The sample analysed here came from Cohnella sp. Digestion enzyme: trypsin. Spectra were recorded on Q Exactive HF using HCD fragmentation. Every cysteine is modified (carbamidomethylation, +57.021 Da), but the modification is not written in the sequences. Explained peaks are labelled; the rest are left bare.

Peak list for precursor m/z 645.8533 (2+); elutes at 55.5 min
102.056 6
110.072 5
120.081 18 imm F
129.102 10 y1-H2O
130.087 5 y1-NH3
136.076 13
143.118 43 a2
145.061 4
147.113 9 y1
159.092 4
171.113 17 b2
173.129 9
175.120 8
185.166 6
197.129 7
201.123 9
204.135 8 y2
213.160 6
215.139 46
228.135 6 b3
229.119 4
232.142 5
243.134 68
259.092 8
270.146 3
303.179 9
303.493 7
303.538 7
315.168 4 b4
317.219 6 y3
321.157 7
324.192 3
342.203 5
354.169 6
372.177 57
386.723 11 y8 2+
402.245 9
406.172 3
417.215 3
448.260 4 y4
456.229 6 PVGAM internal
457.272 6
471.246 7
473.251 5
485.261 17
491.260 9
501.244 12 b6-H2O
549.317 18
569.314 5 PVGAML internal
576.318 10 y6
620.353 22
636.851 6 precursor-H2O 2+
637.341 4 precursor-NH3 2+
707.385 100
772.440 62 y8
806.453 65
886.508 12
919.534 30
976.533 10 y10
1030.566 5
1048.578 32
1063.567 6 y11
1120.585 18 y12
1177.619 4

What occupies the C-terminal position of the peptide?
Lysine (K)

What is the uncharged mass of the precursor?
The calculation (m/z − 1.00728) × 2 returns 1289.692 Da.

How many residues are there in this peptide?
Its length is 14 residues.

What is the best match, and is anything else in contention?
GIGSGFPVGAMLGK
Conf.: firm, 99%
Lower-ranked matches: none